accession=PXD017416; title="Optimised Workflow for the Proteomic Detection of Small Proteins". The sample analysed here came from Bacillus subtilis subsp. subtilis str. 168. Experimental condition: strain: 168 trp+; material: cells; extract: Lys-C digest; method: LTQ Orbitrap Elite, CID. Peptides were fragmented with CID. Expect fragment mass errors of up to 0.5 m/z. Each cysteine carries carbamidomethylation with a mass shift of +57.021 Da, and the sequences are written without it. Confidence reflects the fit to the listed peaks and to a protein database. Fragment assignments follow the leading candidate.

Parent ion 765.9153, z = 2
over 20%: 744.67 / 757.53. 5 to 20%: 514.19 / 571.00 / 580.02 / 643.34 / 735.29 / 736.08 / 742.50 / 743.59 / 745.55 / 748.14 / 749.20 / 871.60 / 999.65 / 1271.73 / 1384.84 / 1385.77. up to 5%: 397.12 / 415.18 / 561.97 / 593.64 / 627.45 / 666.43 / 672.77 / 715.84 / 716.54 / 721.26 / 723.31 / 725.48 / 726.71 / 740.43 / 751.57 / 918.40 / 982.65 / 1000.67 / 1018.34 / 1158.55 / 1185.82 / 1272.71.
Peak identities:
| m/z | ion |
|---|---|
| 742.50 | y6 |
| 871.60 | y7 +E |
| 999.65 | y8 +Q |
| 1185.82 | y10 +SV |
| 593.64 | y10(2+) |
| 1158.55 | b11 |
| 580.02 | b11(2+) |
| 1271.73 | b12 +L |
| 1384.84 | b13 +L |
| 725.48 | y6-NH3 |
| 982.65 | y8-NH3 |
| 415.18 | b5-H2O |
| 514.19 | b6-H2O |
| 1000.67 | y8+i |
| 1272.71 | b12+i |
| 1385.77 | b13+i |
Match: [Carbamyl]-GSGTSVQEVNRLLK, very likely
Elemental formula: C63H111N21O23
Error: -0.1 ppm
Cleavages seen: 7 of 13
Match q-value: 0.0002
Protein: Signal recognition particle protein (ffh, P37105)
Protein positions: 405-418
Organism: Bacillus subtilis